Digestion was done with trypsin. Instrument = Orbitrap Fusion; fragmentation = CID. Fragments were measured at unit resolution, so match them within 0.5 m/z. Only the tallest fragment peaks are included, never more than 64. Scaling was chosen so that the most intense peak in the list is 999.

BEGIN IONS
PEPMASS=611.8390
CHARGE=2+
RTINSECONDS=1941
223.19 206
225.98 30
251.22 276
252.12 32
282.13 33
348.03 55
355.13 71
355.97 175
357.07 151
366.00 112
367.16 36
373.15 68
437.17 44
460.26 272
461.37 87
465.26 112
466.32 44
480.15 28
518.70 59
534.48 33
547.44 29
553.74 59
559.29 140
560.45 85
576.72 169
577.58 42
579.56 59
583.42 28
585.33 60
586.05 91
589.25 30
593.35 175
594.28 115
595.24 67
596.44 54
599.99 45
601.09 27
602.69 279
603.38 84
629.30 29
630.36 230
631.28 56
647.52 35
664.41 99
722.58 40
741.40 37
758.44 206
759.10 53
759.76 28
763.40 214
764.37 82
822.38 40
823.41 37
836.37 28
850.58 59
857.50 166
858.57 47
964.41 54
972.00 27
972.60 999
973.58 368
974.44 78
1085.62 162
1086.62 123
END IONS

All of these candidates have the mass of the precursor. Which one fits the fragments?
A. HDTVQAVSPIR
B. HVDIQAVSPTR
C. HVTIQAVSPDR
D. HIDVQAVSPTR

(D)
Count of matched b and y ions: 1 for A, 11 for B, 3 for C and 15 for D.

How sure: 0.99
Labelled peaks: y9 = 972.60; y9 iso1 = 973.58; parent-H2O^2 = 602.69; b2 = 251.22; y4 = 460.26; y6 = 630.36; b7 = 763.40; y7 = 758.44; a2 = 223.19; b5 = 593.35; y8 = 857.50; y10 = 1085.62; y5 = 559.29; y10 iso1 = 1086.62; b4 = 465.26; b6 = 664.41; y4 iso1 = 461.37; b7 iso1 = 764.37; y3-H2O = 355.13; y3 = 373.15; b8 = 850.58; y6 iso1 = 631.28; y8 iso1 = 858.57; b4 iso1 = 466.32; a4 = 437.17; y7-NH3 = 741.40